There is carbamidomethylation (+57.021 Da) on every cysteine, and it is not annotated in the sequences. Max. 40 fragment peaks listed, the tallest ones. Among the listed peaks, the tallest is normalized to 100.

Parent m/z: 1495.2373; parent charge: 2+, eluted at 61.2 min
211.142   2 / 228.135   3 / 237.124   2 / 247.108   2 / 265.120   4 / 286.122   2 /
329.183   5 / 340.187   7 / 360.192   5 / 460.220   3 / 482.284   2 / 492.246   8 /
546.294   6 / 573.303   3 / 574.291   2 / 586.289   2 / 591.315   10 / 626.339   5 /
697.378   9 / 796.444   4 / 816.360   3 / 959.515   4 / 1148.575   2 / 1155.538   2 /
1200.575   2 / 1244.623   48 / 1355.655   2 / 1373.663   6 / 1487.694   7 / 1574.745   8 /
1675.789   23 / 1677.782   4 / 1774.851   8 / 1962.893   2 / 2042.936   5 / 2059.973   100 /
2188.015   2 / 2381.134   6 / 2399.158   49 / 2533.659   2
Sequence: YTINVPLEPGMVTSNEPGMYVAGSHGIR 99%
Modified residues: none
Intensity explained: 91%
Measured neutral mass: 2988.460 Da
Order taken from the database: Y1-T2, I3-N4, P6-E8, P9-M11, P17-M19, G23-S24, H25-R28
Fragment matches: 211.142 is int(PL) | 228.135 is int(IN) | 237.124 is a2 | 247.108 is b2-H2O | 265.120 is b2 | 286.122 is int(PGM) | 329.183 is int(TIN) | 340.187 is int(PLE) | 360.192 is b3-H2O | 482.284 is y4 | 492.246 is b4 | 573.303 is b5-H2O | 574.291 is b5-NH3 | 591.315 is b5 | 626.339 is y6 | 697.378 is y7 | 796.444 is y8 | 959.515 is y9 | 1244.623 is y12 | 1355.655 is y13-H2O | 1373.663 is y13 | 1487.694 is y14 | 1574.745 is y15 | 1675.789 is y16 | 1774.851 is y17 | 2042.936 is y20-NH3 | 2059.973 is y20 | 2381.134 is y23-H2O | 2399.158 is y23

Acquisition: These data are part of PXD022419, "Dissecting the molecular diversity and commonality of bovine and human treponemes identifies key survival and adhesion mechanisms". Sample details: organism: Treponema phagedenis; material: cell pellet. The digestion used trypsin. Which instrument? Q Exactive.